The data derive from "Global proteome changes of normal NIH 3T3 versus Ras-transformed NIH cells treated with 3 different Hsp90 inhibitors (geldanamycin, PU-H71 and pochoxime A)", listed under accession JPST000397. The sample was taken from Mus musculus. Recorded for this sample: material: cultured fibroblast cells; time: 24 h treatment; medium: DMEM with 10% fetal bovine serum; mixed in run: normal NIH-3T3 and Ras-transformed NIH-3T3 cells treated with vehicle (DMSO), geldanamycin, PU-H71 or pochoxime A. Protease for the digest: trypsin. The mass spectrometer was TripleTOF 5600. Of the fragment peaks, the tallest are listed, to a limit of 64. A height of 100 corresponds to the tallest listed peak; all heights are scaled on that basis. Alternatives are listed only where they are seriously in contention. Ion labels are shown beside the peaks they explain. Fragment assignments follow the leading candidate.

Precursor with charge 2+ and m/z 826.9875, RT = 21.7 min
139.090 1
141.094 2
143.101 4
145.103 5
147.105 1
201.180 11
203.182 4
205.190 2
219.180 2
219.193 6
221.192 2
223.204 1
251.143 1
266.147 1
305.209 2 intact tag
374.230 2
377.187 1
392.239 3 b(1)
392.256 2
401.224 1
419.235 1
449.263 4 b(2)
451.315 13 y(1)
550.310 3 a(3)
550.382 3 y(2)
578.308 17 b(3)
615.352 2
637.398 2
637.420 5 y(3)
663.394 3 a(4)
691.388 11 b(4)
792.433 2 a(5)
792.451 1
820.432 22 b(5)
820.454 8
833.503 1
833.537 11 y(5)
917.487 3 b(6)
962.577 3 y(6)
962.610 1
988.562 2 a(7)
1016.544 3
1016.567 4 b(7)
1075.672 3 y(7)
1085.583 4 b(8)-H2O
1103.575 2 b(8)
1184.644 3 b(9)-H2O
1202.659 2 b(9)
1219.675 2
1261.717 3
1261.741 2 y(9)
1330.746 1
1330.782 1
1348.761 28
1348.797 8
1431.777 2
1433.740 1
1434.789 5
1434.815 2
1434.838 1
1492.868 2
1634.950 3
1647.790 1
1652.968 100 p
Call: (itraq8)-SGEIEPVSVK(itraq8) (99%)
PTMs: an iTRAQ 8-plex tag on the N-terminus and an iTRAQ 8-plex tag on K10 | Elemental formula: C59[13C]14H125N17[15N]2O23 | Bond coverage: 9 of 9 | Neutral mass: 1651.960 Da